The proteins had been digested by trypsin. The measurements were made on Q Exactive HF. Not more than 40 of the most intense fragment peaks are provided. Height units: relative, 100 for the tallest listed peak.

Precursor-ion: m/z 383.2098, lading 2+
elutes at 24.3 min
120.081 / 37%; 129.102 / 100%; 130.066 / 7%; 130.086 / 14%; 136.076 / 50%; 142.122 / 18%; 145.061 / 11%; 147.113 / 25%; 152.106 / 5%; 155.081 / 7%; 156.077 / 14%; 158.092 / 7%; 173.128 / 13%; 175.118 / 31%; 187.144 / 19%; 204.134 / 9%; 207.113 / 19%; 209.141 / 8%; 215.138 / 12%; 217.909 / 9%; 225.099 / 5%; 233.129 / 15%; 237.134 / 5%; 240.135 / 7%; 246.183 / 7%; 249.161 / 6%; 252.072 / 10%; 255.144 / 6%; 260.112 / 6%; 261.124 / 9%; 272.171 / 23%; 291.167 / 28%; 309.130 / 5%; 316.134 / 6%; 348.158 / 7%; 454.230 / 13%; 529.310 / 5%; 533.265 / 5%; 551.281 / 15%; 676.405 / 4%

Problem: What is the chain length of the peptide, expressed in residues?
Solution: 7 residues long.

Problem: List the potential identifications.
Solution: ITPYSGK, probability 0.99

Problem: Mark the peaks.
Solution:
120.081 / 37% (n/a); 129.102 / 100% (y1-H2O); 130.066 / 7% (n/a); 130.086 / 14% (y1-NH3); 136.076 / 50% (imm. Y); 142.122 / 18% (n/a); 145.061 / 11% (n/a); 147.113 / 25% (y1); 152.106 / 5% (n/a); 155.081 / 7% (n/a); 156.077 / 14% (n/a); 158.092 / 7% (n/a); 173.128 / 13% (n/a); 175.118 / 31% (n/a); 187.144 / 19% (a2); 204.134 / 9% (y2); 207.113 / 19% (n/a); 209.141 / 8% (n/a); 215.138 / 12% (b2); 217.909 / 9% (n/a); 225.099 / 5% (n/a); 233.129 / 15% (n/a); 237.134 / 5% (n/a); 240.135 / 7% (n/a); 246.183 / 7% (n/a); 249.161 / 6% (n/a); 252.072 / 10% (n/a); 255.144 / 6% (n/a); 260.112 / 6% (n/a); 261.124 / 9% (n/a); 272.171 / 23% (n/a); 291.167 / 28% (y3); 309.130 / 5% (n/a); 316.134 / 6% (n/a); 348.158 / 7% (int(PYS)); 454.230 / 13% (y4); 529.310 / 5% (n/a); 533.265 / 5% (n/a); 551.281 / 15% (y5); 676.405 / 4% (n/a)

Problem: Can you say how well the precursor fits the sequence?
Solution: Against the calculated m/z of 383.2107, the error is -2.4 ppm.